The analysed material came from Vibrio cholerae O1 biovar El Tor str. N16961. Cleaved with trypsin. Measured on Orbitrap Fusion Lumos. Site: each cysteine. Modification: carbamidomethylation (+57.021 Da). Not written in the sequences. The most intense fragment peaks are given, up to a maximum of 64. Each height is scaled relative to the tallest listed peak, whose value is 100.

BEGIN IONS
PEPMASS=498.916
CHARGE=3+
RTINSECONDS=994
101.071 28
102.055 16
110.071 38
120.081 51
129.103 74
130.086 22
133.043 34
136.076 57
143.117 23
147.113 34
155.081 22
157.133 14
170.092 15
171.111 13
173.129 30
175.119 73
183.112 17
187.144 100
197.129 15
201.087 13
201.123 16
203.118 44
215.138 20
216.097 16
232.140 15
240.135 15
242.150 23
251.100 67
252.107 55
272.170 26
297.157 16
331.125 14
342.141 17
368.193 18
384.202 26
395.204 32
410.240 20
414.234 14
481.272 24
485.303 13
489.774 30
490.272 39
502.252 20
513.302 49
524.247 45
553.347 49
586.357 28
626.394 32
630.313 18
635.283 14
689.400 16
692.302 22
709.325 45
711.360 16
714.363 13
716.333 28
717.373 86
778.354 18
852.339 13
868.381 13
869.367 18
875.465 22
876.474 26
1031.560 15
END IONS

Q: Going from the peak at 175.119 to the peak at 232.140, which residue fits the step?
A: Between the peaks lies a gap of 57.021, matching glycine (G), for which the residue mass is 57.021.

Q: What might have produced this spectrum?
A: KGDIVLCGQEYGR 0.99

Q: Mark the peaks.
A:
m/z 175.119: y1
m/z 232.140: y2
m/z 395.204: y3
m/z 524.247: y4
m/z 709.325: y6
m/z 869.367: y7
m/z 414.234: b4
m/z 513.302: b5
m/z 626.394: b6
m/z 635.283: y5-NH3
m/z 692.302: y6-NH3
m/z 852.339: y7-NH3
m/z 101.071: immonium Q
m/z 102.055: immonium E
m/z 133.043: immonium C(cam)
m/z 136.076: immonium Y